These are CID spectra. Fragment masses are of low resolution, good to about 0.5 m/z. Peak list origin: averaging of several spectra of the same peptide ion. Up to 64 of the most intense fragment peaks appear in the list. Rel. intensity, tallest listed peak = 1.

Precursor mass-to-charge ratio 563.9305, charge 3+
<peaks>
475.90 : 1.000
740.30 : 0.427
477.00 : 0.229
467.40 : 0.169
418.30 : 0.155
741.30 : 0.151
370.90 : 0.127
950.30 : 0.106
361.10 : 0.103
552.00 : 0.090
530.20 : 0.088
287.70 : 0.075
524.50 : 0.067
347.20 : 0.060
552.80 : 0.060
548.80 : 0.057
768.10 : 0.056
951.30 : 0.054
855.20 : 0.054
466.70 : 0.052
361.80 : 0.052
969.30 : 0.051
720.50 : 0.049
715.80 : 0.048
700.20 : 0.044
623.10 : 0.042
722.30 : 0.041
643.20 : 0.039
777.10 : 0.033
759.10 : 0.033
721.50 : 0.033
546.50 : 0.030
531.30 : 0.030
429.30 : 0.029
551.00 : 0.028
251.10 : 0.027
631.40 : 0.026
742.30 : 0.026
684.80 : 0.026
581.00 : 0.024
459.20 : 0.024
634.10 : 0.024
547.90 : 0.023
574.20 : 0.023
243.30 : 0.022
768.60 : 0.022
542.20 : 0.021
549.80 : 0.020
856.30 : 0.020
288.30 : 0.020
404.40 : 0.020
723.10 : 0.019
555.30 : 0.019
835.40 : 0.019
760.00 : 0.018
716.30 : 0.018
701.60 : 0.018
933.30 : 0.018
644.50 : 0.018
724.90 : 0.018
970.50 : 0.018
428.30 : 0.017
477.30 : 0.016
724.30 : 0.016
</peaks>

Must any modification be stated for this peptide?
No modifications to list.

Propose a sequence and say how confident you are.
- HIAHDFNDPLTWSH | 99%

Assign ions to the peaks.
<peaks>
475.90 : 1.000 b(8)++
740.30 : 0.427 y(6)+
477.00 : 0.229 unknown
467.40 : 0.169 b(8)-NH3++
418.30 : 0.155 b(7)++
741.30 : 0.151 y(6)+ iso1
370.90 : 0.127 y(6)++
950.30 : 0.106 b(8)+
361.10 : 0.103 b(6)++
552.00 : 0.090 unknown
530.20 : 0.088 y(4)+
287.70 : 0.075 unknown
524.50 : 0.067 unknown
347.20 : 0.060 unknown
552.80 : 0.060 unknown
548.80 : 0.057 unknown
768.10 : 0.056 unknown
951.30 : 0.054 unknown
855.20 : 0.054 unknown
466.70 : 0.052 unknown
361.80 : 0.052 unknown
969.30 : 0.051 y(8)+
720.50 : 0.049 unknown
715.80 : 0.048 unknown
700.20 : 0.044 unknown
623.10 : 0.042 unknown
722.30 : 0.041 y(6)-H2O+
643.20 : 0.039 y(5)+
777.10 : 0.033 unknown
759.10 : 0.033 unknown
721.50 : 0.033 unknown
546.50 : 0.030 unknown
531.30 : 0.030 y(4)+ iso1
429.30 : 0.029 unknown
551.00 : 0.028 unknown
251.10 : 0.027 b(2)+
631.40 : 0.026 b(11)++
742.30 : 0.026 unknown
684.80 : 0.026 y(11)++
581.00 : 0.024 unknown
459.20 : 0.024 b(4)+
634.10 : 0.024 unknown
547.90 : 0.023 unknown
574.20 : 0.023 b(5)+
243.30 : 0.022 unknown
768.60 : 0.022 unknown
542.20 : 0.021 unknown
549.80 : 0.020 unknown
856.30 : 0.020 unknown
288.30 : 0.020 unknown
404.40 : 0.020 unknown
723.10 : 0.019 unknown
555.30 : 0.019 unknown
835.40 : 0.019 unknown
760.00 : 0.018 unknown
716.30 : 0.018 unknown
701.60 : 0.018 unknown
933.30 : 0.018 unknown
644.50 : 0.018 unknown
724.90 : 0.018 unknown
970.50 : 0.018 unknown
428.30 : 0.017 unknown
477.30 : 0.016 unknown
724.30 : 0.016 unknown
</peaks>

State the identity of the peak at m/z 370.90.
The identity of the m/z 370.90 peak is y(6)++: the last 6 residues (PLTWSH), charge 2+.

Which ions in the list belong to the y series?
y4, y5, y6, y8 and y11.